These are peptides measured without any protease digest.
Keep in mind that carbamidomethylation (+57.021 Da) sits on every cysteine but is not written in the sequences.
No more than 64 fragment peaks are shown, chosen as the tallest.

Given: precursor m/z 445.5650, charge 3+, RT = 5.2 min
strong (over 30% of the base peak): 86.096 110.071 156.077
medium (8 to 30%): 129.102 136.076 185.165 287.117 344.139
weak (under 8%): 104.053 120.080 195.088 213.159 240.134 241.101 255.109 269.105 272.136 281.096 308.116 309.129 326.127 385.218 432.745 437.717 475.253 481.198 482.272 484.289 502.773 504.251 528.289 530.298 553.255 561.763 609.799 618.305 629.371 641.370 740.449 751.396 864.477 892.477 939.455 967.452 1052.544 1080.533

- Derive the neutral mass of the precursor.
  In daltons, 1333.673, from (m/z − 1.00728) × 3.

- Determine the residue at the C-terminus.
  H, histidine.

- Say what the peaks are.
  L/I immonium 86.096; M immonium 104.053; H immonium 110.071; y1 156.077; a2 185.165; int(HG) 195.088; b2 213.159; y4++ 241.101; y2-H2O 269.105; int(DR) 272.136; y2 287.117; int(NHG) 309.129; y3-H2O 326.127; y3 344.139; int(IDR) 385.218; y4 481.198; b4 484.289; y8++ 504.251; int(DRQK) 528.289; y9-NH3++ 553.255; y9++ 561.763; y10-NH3++ 609.799; y10++ 618.305; b6 740.449

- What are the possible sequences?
  VIDRQKNHGMH
P(correct): 0.90